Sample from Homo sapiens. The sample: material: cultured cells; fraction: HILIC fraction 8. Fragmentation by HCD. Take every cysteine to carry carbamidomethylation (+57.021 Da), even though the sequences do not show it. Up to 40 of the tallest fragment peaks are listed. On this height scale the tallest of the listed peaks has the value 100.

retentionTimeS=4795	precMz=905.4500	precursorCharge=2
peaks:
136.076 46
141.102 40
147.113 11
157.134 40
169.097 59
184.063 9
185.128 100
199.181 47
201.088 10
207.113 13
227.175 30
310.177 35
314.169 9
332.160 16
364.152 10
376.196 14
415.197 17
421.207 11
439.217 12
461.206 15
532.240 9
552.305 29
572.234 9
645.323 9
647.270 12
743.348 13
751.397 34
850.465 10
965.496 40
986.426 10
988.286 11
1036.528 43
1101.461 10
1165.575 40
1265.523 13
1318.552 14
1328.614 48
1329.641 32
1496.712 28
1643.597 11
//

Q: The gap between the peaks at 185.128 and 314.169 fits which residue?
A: Gap 129.041: glutamate (E), residue mass 129.043.

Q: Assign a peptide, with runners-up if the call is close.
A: {"LAEPAYEADVAQLEYK": 0.99}

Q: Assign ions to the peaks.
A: immonium Y at 136.076, int. PA-CO at 141.102, y1 at 147.113, a2 at 157.134, int. PA at 169.097, b2 at 185.128, int. AE at 201.088, y2 at 310.177, b3 at 314.169, int. PAY at 332.160, int. AYE at 364.152, y3-H2O at 421.207, y3 at 439.217, int. EPAY at 461.206, int. PAYEA at 532.240, y4 at 552.305, b6 at 645.323, int. PAYEAD at 647.270, y6 at 751.397, y7 at 850.465, y8 at 965.496, y9 at 1036.528, y10 at 1165.575, y11 at 1328.614, y13 at 1496.712

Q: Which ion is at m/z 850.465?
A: mz=850.465; ion=y7; description=the last 7 residues (VAQLEYK), charge 1+

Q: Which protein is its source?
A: Nardilysin (NRDC, O43847), residues 736 to 751.

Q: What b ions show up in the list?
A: b2, b3 and b6.

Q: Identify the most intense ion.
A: m/z: 185.128 | Ion: b2 | Description: the first 2 residues (LA), charge 1+